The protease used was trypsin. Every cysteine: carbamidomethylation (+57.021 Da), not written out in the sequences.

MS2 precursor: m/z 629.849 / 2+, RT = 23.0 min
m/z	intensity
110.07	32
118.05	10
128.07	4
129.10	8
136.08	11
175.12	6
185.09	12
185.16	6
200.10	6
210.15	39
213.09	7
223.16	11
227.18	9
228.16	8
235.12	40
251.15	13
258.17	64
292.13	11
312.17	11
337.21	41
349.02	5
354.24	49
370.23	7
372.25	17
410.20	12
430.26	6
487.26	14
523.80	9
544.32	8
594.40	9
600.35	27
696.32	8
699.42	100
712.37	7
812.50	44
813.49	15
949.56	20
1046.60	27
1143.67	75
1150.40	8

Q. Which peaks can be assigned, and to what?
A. imm H (110.07); y1+ (175.12); a2+ (185.09); b2+ (213.09); int HI-CO (223.16); int PH (235.12); int HI (251.15); b3-H2O+ (292.13); y3-NH3+ (312.17); y5+ (487.26); y10++ (523.80); int PPHIV (544.32); y6+ (600.35); y7+ (699.42); y8+ (812.50); y9+ (949.56); y10+ (1046.60); y11+ (1143.67)

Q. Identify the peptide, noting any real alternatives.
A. DPPHIVIGTPGR
Estimated confidence: 0.99

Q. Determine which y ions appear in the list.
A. y1, y5, y6, y7, y8, y9, y10 and y11.

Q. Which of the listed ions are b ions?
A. b2.